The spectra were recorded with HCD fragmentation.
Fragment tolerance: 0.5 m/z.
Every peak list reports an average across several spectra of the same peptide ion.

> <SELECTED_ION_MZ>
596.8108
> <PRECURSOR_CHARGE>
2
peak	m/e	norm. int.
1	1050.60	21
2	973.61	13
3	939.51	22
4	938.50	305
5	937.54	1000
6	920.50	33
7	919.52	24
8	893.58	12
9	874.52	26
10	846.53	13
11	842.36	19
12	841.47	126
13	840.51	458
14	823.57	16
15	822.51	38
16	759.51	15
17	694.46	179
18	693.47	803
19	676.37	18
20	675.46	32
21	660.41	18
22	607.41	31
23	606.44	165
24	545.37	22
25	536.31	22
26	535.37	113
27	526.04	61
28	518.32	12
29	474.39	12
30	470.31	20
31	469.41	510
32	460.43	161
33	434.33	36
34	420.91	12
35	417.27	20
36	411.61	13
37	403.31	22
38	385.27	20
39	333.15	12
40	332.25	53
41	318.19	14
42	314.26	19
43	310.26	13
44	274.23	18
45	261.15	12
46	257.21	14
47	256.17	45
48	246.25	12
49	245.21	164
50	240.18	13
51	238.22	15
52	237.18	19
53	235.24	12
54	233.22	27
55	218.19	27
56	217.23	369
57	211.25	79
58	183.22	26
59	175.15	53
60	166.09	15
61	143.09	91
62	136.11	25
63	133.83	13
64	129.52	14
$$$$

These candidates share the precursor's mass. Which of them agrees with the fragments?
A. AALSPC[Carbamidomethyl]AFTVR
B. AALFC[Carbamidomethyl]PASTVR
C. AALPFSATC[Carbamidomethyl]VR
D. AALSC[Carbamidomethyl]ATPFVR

C
Ion types: b and y; matched: 9 for A, 11 for B, 16 for C and 13 for D.

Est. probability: 99%
Fragment annotation:
937.54	y8
693.47	y6
469.41	y8++
840.51	y7
938.50	y8 M+1
694.46	y6 M+1
606.44	y5
460.43	y8-H2O++
841.47	y7 M+1
535.37	y4
143.09	b2
526.04	y9++
175.15	y1
822.51	y7-H2O
434.33	y3
920.50	y8-NH3
675.46	y6-H2O
607.41	y5 M+1
536.31	y4 M+1
1050.60	y9
417.27	y3-NH3
759.51	b8